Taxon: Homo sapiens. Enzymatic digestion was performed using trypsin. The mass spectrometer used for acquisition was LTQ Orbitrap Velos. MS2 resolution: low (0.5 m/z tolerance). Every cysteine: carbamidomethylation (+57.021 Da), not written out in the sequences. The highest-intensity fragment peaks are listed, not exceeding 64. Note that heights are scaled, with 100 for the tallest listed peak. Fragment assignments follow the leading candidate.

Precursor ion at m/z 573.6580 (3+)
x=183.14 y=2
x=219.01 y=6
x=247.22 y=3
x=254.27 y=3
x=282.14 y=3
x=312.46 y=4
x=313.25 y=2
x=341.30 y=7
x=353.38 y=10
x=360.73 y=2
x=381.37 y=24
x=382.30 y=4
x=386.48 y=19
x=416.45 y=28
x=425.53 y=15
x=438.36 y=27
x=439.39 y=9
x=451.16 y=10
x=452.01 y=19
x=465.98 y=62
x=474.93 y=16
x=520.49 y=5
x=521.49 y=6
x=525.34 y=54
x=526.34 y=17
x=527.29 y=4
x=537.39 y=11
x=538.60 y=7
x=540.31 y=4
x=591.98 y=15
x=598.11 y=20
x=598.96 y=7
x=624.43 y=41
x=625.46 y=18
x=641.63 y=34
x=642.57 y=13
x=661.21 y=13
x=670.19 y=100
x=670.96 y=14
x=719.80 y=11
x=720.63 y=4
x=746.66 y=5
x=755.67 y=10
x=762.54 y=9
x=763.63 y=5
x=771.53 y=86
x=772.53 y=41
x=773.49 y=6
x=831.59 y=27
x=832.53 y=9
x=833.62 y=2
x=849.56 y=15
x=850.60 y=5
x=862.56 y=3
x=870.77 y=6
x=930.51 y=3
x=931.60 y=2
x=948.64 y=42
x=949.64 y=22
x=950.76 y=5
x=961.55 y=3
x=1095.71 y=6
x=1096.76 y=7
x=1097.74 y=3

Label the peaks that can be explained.
ion	m/z
a2	183.14
a3	254.27
b3	282.14
y3	341.30
b4	381.37
b4 13C	382.30
y7^2+	386.48
b8-18^2+	416.45
b8^2+	425.53
y4	438.36
y4 13C	439.39
b9-18^2+	465.98
b9^2+	474.93
y5	525.34
y5 13C	526.34
b5	537.39
y11^2+	591.98
b11^2+	598.11
y6	624.43
y6 13C	625.46
b12^2+	641.63
y12^2+	670.19
y13^2+	719.80
b7	762.54
b7 13C	763.63
y7	771.53
y7 13C	772.53
b8	849.56
b8 13C	850.60
b9	948.64
b9 13C	949.64
b10	1095.71

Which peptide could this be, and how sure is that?
[Gln->pyro-Glu]-QVAVRPQSVFVSPPPK (confidence 99%)

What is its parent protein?
SH3 and PX domain-containing protein 2A (SH3PXD2A, Q5TCZ1), residues 974 to 989.

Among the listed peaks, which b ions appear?
b3, b4, b5, b7, b8, b9, b10, b11 and b12.

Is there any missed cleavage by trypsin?
Zero.